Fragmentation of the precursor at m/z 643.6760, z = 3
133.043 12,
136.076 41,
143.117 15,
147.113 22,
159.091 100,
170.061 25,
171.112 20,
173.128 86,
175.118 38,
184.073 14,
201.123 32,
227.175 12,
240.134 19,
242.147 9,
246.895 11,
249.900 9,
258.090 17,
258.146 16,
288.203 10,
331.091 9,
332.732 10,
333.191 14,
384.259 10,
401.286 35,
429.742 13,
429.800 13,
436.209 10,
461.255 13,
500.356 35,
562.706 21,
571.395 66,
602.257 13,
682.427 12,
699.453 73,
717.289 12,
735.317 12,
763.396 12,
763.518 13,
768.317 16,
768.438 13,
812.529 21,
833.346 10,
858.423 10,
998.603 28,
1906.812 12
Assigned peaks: 173.128 a2, 699.453 y6, 571.395 y5, 175.118 y1, 500.356 y4, 401.286 y3, 201.123 b2, 998.603 y9, 812.529 y7, 171.112 internal AV, 240.134 internal SAV-H2O, 258.090 internal PC[+57.0215], 258.146 internal SAV, 143.117 internal AV-CO, 602.257 internal PC[+57.0215]SSAV, 227.175 internal LI, 682.427 y6-NH3, 133.043 immonium C(cam), 384.259 y3-NH3, 288.203 y2
What it could be: {"SLEPC[+57.0215]SSAVDALQAVLIR": "confident"}
Monoisotopic mass: 1928.0037 Da; Mass error: +1.3 ppm; Precursor neutral mass: 1928.006 Da; Residues whose order the peaks leave open: S1-L2, E3-V9, D10-A11

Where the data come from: Taxon: Ovis aries. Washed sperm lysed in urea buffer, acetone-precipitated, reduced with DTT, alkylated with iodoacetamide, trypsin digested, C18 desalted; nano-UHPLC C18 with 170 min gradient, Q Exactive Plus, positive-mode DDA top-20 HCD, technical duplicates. The sample: strain: hair sheep. Protease: trypsin. Measured on Q Exactive Plus.